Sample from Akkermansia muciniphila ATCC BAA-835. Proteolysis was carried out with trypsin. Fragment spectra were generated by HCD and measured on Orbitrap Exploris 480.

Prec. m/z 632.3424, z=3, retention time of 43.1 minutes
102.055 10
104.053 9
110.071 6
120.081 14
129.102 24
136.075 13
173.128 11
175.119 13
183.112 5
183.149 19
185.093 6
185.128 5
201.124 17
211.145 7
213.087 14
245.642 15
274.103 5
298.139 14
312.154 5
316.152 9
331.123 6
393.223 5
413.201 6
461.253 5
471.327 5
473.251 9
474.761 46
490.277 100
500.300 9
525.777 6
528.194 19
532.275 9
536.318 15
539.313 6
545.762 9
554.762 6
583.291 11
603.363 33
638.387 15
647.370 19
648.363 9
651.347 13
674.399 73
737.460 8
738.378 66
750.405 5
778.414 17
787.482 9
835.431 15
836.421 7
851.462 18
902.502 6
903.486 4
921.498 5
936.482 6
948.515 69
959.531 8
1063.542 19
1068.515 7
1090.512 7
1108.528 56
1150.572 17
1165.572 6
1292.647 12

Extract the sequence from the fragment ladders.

Taking the precursor at m/z 632.3424 with its charge of 3+, we get a neutral mass of 1894.005 Da.

y ladder as read from the C-terminus, with water plus a proton (19.018) as the base:
y1 175.119: +156.101 = R
y3 393.223: +218.104 = possibly A + F (order not shown)
y4 490.277: +97.054 = P
y5 603.363: +113.086 = L/I
y6 674.399: +71.036 = A
y7 787.482: +113.083 = L/I
y8 902.502: +115.020 = D
y9 959.531: +57.029 = G
The gap from the last y ion to the whole peptide (MH+) is 935.48, which corresponds to a stretch that the mass alone does not identify

Reading the b ions from the N-terminus, with a proton (1.007) as the start:
b? 500.300: +499.293 = a stretch that the mass alone does not identify
b? 647.370: +147.070 = F
b? 778.414: +131.044 = M
b? 835.431: +57.017 = G
b? 936.482: +101.051 = T
b? 1108.528: +172.046 = possibly D + G (order not shown)
b? 1292.647: +184.119 = possibly A + L/I (order not shown)

The steps fix {499.293}FMGTGDLALP{218.104}R, where a mass stands for residues that they leave open. L = Leu or Ile.

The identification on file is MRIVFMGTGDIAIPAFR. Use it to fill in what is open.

499.293: MRIV, 499.294 by calculation
218.104: AF, 218.106 by calculation
Whole peptide: calculated 1893.996 Da, measured 1894.005.

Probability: 99%
Annotation: 104.053 (M immonium), 120.081 (F immonium), 175.119 (y1), 183.149 (int IP-CO), 185.128 (int IA), 211.145 (int IP), 245.642 (y4^2+), 274.103 (int TGD), 331.123 (int GTGD), 393.223 (y3), 473.251 (y4-NH3), 490.277 (y4), 500.300 (b4), 545.762 (b10-H2O^2+), 554.762 (b10^2+), 603.363 (y5), 647.370 (b5), 674.399 (y6), 778.414 (b6), 787.482 (y7), 835.431 (b7), 902.502 (y8), 936.482 (b8), 959.531 (y9), 1090.512 (b10-H2O), 1108.528 (b10), 1292.647 (b12)